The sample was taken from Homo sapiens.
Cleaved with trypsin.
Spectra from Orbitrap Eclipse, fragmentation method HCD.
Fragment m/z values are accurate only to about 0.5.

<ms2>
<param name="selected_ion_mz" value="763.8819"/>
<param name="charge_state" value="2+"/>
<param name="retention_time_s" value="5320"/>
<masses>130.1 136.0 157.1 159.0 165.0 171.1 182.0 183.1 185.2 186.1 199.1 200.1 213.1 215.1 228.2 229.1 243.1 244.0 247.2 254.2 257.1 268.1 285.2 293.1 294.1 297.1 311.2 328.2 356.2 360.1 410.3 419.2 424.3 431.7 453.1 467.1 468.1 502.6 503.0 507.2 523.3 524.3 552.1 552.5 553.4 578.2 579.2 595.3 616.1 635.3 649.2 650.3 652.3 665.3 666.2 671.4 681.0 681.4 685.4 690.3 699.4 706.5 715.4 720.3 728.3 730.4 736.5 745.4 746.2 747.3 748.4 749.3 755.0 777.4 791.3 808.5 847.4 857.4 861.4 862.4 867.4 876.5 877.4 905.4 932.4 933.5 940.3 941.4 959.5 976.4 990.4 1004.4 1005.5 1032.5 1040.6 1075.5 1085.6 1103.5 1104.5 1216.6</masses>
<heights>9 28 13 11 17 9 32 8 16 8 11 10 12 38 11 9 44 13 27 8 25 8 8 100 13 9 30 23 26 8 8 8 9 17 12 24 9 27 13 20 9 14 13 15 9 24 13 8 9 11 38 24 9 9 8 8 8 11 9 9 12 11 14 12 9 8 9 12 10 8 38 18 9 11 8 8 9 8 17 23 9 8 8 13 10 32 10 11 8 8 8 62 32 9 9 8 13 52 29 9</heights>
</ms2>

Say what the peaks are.
136.0 imm. Y, 157.1 b2, 182.0 y1, 228.2 b3, 257.1 a4, 285.2 b4, 293.1 y2-H2O, 311.2 y2, 328.2 a5, 356.2 b5, 424.3 y3, 453.1 b6, 523.3 y4, 665.3 y6, 715.4 b8, 755.0 prec-H2O(2+), 862.4 b9, 933.5 b10, 1004.4 b11, 1005.5 b11 13C, 1085.6 b12-H2O, 1103.5 b12, 1104.5 b12 13C, 1216.6 b13

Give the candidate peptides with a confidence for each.
VGAGAPVYM[Oxidation]AAVLEY
Match probability: 98%
Next best: -

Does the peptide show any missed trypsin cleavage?
None present.

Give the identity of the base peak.
m/z 293.1: y2-H2O, the last 2 residues (EY), charge 1+ after loss of water.

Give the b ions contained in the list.
b2, b3, b4, b5, b6, b8, b9, b10, b11, b12 and b13.

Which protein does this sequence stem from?
Histone H2A type 2-A (H2AC18, Q6FI13), residues 44 to 58 (shared; other genes: 1).